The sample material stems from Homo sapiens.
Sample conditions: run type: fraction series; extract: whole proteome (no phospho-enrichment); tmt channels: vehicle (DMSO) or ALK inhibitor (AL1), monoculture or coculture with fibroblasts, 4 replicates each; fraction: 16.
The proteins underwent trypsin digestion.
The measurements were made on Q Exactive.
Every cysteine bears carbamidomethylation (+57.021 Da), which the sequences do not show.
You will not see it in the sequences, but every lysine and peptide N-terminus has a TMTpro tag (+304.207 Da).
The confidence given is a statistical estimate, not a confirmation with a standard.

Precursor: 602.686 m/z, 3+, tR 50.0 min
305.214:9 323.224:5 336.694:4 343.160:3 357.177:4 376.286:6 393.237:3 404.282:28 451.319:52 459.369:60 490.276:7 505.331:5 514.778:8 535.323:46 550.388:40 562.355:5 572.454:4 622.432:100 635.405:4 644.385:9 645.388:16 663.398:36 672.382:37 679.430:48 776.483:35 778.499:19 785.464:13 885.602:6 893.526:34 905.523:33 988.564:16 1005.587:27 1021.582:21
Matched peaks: [(451.32, "y1"), (550.39, "y2"), (679.43, "y3"), (778.50, "y4"), (893.53, "y5"), (1021.58, "y6"), (404.28, "b1"), (535.32, "b2"), (672.38, "b3"), (336.69, "b3^2"), (785.46, "b4"), (393.24, "b4^2"), (514.78, "b6^2"), (376.29, "a1"), (644.39, "a3"), (343.16, "QDV internal"), (357.18, "LQD internal"), (305.21, "whole tag")]
Candidates:
1) VMHLQDVEVK: 0.99
Calculated monoisotopic mass: 1805.0366 Da | Bond coverage: 9 of 9 | Precursor neutral mass: 1805.036 Da